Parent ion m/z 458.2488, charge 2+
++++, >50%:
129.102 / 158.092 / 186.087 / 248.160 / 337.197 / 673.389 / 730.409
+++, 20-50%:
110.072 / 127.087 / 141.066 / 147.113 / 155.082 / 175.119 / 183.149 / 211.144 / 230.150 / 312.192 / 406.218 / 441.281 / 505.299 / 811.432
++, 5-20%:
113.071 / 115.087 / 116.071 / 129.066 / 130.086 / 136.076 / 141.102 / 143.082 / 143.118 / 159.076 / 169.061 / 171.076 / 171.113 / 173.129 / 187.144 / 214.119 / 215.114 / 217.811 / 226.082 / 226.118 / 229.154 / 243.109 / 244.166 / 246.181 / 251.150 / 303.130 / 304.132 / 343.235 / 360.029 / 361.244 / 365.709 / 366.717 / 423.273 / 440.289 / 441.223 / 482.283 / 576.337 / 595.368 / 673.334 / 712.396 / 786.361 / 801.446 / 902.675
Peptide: NAGPAGSTLK
Assignment confidence: highly likely, 95%
Alternative assignments: none
PTMs: none; Molecular formula: C38H66N12O14; Precursor error: +1.0 ppm; Intensity explained: 52%; Cleavages seen: 7 of 9; Protein: Zinc finger protein 706 (A0A0F7SSI4); Protein positions: 20-29; Organism: Phaffia rhodozyma
Assigned peaks:
- a2, 158.092
- y8, 730.409
- b2, 186.087
- y1-H2O, 129.102
- y7, 673.389
- y7(2+), 337.197
- int. GP, 155.082
- int. GP-CO, 127.087
- y1, 147.113
- y5, 505.299
- y6, 576.337
- b2-NH3, 169.061
- y1-NH3, 130.086
- y3, 361.244
- int. AGP, 226.118
- y8(2+), 365.709
- int. AG, 129.066
- a3, 215.114
- b3, 243.109
- b3-NH3, 226.082
- y3-H2O, 343.235
- y9, 801.446
- y8-H2O, 712.396

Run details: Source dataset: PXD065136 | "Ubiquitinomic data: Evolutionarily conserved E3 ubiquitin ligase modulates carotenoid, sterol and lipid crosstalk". The biological source of the sample is Phaffia rhodozyma. Recorded for this sample: strain: CBS 6938; material: cells; time: 12 h culture; extract: K-ε-GG ubiquitin remnant peptide enrichment. Enzymatic digestion was performed using trypsin. MS2 spectra: HCD, acquired on Q Exactive HF-X.